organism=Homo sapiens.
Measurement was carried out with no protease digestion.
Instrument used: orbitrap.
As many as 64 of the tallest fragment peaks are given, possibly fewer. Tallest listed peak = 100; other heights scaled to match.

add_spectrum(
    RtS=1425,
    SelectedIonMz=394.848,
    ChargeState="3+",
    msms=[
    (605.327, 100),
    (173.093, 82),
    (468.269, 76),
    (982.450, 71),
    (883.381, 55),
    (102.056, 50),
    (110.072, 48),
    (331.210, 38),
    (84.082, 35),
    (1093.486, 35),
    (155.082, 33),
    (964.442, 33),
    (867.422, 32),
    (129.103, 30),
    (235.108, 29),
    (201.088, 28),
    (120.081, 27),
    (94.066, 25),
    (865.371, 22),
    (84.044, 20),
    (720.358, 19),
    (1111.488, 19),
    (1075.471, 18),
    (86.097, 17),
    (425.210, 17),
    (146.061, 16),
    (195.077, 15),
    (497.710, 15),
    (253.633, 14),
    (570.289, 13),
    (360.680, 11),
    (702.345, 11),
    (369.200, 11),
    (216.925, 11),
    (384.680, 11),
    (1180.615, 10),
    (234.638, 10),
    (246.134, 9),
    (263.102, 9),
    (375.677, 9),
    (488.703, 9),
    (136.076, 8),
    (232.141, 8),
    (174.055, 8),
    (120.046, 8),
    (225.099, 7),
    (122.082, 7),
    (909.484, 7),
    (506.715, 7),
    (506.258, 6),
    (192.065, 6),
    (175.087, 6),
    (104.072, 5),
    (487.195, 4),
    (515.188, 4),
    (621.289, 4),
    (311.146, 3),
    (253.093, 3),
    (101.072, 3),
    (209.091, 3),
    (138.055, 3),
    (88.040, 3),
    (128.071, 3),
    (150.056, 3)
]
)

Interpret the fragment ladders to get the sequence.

The precursor's neutral mass is 1181.522 Da, given m/z 394.848 and charge 3+.

y ladder (C-terminus first), start = water + proton (19.018):
y? 331.210: +312.192 = maybe R + R
y? 468.269: +137.059 = H
y? 605.327: +137.058 = H
y? 720.358: +115.031 = D
y? 867.422: +147.064 = F
y? 982.450: +115.028 = D
y? 1111.488: +129.038 = E
The gap from the last y ion to the whole peptide (MH+) is 71.04, which corresponds to A

These singly charged ions give only part of the sequence: AEDFDHH<gap 312.192>.

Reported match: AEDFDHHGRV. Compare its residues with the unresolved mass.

312.192: GRV, 312.191 by calculation
The whole peptide comes to 1181.521 Da, against 1181.522 measured.

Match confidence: 99%
What each peak is: 605.33: y5+; 173.09: a2+; 468.27: y4+; 982.45: y8+; 102.06: immonium E; 110.07: immonium H; 331.21: y3+; 1093.49: y9-H2O+; 964.44: y8-H2O+; 867.42: y7+; 235.11: internal-DF-CO; 201.09: b2+; 120.08: immonium F; 84.04: immonium E-H2O; 720.36: y6+; 1111.49: y9+; 425.21: y7-H2O++; 360.68: y6++; 702.35: y6-H2O+; 234.64: y4++; 263.10: internal-DF; 225.10: internal-DH-CO; 515.19: internal-DFDH; 253.09: internal-DH; 88.04: immonium D